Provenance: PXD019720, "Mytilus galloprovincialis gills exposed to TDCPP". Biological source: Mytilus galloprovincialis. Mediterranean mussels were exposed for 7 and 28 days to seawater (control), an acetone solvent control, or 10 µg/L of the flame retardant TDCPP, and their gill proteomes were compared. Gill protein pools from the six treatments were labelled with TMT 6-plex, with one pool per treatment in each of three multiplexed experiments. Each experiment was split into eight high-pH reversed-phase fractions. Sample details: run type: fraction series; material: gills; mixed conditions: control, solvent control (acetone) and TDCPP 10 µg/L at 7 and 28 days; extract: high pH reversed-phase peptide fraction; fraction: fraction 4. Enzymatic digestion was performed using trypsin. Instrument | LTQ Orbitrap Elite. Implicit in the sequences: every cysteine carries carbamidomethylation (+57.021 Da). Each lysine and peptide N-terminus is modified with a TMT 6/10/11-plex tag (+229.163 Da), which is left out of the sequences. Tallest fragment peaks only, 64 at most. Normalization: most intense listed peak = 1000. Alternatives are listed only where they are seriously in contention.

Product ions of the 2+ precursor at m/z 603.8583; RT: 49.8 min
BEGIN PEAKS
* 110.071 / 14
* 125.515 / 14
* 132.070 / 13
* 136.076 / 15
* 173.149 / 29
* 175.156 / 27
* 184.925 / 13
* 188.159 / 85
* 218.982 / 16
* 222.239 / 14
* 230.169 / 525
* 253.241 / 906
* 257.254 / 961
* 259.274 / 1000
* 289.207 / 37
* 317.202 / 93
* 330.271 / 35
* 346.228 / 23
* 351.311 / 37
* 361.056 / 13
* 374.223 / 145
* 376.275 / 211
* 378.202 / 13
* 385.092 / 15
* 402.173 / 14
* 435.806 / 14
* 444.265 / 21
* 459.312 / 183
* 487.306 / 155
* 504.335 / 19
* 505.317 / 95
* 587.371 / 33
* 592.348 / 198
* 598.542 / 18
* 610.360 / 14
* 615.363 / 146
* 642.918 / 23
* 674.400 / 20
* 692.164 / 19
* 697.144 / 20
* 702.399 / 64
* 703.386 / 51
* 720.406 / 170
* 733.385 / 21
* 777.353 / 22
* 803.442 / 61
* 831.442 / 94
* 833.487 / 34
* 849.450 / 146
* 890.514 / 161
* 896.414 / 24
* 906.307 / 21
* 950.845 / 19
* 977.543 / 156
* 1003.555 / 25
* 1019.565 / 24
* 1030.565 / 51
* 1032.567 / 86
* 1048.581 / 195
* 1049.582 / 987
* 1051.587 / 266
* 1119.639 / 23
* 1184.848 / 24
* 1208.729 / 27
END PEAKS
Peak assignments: [(230.169, "whole tag"), (289.207, "a1"), (317.202, "b1"), (346.228, "a2"), (374.223, "b2"), (376.275, "y1"), (459.312, "a3"), (487.306, "b3"), (505.317, "y2"), (587.371, "a4"), (592.348, "y3"), (615.363, "b4"), (674.400, "a5"), (702.399, "b5"), (703.386, "y4-NH3"), (720.406, "y4"), (803.442, "a6"), (831.442, "b6"), (833.487, "y5"), (890.514, "y6")]
Peptide candidates:
1. SGIQSEK (0.99)
PTMs: only the fixed ones
Calculated monoisotopic mass: 1205.7021 Da
Precursor error: -0.1 ppm
Protein: Uncharacterized protein (MGAL_10B092275B, A0A8B6CLZ5)
Protein's organism: Mytilus galloprovincialis
Precursor neutral mass: 1205.702 Da
Order taken from the database: none